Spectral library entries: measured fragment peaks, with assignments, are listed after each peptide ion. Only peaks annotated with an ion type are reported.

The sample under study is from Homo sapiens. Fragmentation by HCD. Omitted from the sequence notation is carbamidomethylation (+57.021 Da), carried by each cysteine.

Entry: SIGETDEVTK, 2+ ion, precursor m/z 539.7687
Masse 173.129 Int. 100 [a2]
Masse 201.124 Int. 15 [b2]
Masse 248.161 Int. 6 [y2]
Masse 347.229 Int. 3 [y3]
Masse 591.297 Int. 5 [y5]
Masse 692.347 Int. 14 [y6]
Masse 878.409 Int. 69 [y8]
Estimated confidence: confident, 99%